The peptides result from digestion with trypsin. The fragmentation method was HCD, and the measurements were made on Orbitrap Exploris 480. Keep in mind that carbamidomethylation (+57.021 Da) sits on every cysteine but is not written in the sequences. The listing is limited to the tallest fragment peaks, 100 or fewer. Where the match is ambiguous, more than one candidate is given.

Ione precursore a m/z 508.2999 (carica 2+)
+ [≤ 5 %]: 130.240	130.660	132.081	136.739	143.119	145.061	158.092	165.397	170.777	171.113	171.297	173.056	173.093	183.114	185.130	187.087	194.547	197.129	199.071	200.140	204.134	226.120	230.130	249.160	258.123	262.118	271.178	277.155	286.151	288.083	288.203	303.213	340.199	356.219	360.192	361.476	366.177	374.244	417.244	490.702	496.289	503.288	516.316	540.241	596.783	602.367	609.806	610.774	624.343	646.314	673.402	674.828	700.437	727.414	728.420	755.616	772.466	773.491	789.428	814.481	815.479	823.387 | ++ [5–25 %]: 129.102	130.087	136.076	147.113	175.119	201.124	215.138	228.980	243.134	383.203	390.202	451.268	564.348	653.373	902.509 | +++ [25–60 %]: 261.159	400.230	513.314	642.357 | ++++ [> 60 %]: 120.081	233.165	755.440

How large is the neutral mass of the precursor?
(m/z − 1.00728) × 2 = 1014.585 Da.

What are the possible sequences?
1. IFLEIPQR (confidence 99%)

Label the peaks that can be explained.
120.081 [immonium F], 158.092 [y1-NH3], 175.119 [y1], 215.138 [internal LE-CO], 226.120 [internal PQ], 233.165 [a2], 243.134 [internal LE], 261.159 [b2], 286.151 [y2-NH3], 356.219 [internal LEI], 374.244 [b3], 383.203 [y3-NH3], 390.202 [internal FLE], 400.230 [y3], 496.289 [y4-NH3], 503.288 [b4], 513.314 [y4], 624.343 [y5-H2O], 642.357 [y5], 755.440 [y6], 902.509 [y7]
Likely co-fragmented peptide: DGDYLYLR (2+, m/z 507.75): 173.056 [b2], 288.083 [b3], 288.203 [y2], 451.268 [y3], 564.348 [y4], 727.414 [y5]